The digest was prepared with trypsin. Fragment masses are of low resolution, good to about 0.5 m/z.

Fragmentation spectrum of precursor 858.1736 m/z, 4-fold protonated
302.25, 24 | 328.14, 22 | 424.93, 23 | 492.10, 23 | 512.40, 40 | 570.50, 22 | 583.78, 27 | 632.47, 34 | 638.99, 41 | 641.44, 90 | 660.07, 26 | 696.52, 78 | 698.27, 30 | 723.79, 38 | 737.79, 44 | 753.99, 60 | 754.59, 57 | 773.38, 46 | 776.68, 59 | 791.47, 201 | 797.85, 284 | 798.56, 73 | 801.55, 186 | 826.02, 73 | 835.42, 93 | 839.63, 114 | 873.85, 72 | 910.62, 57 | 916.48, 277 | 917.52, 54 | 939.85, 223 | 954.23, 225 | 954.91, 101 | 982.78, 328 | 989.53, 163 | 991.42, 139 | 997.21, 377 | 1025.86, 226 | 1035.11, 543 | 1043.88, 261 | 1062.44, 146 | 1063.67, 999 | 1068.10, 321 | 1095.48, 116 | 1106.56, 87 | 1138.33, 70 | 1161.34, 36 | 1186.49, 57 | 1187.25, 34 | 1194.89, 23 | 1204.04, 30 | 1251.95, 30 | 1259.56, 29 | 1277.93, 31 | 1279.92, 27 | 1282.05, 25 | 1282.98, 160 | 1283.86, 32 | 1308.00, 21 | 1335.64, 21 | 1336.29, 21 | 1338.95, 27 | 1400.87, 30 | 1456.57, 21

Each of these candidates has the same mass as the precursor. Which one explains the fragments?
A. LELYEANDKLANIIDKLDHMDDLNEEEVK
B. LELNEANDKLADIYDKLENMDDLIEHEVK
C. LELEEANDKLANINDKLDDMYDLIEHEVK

Choice C, LELEEANDKLANINDKLDDMYDLIEHEVK. Looking at matched b and y ions, we get 9 for A, 16 for B and 22 for C.

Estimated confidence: 99%
Assigned peaks:
1063.67: y27+++
982.78: y25+++ or y8
1025.86: y26+++
939.85: y24+++
1062.44: b27+++
1095.48: b28+++
839.63: y21+++
641.44: y5
1106.56: y28+++
696.52: y11++
753.99: y12++
754.59: y6
638.99: y10++
512.40: y4
1259.56: y10-NH3
1282.05: b22++
1194.89: y20++
328.14: a3